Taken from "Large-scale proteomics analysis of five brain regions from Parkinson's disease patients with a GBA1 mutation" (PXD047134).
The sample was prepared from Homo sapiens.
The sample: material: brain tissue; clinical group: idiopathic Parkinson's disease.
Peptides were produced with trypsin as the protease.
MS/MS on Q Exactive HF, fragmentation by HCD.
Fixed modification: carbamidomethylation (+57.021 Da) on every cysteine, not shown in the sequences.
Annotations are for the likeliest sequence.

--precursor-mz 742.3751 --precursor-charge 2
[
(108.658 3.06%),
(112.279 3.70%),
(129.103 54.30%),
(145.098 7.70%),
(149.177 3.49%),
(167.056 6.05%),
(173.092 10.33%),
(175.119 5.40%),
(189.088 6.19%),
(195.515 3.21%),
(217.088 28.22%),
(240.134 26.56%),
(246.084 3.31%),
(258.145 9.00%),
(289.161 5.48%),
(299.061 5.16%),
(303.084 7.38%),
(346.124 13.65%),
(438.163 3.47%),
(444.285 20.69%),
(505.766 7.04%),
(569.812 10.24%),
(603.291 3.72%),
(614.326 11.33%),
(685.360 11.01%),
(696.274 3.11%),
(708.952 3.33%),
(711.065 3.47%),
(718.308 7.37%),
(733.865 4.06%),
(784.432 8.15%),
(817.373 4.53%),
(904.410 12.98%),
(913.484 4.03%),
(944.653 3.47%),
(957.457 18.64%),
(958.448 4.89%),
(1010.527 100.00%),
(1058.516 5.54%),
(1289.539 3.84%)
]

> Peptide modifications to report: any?
None to report.

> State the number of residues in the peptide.
13 residues long.

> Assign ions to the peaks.
175.119  y1
289.161  y2
614.326  y5
685.360  y6
784.432  y7
913.484  y8
1010.527  y9
505.766  y9^2
569.812  y10^2
346.124  b3
189.088  a2
733.865  p-17^2
240.134  internal EK-18
258.145  internal EK

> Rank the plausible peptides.
SEEKPEVAPVENR
Assignment confidence: confident

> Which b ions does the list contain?
b3.

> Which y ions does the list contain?
y1, y2, y5, y6, y7, y8, y9 and y10.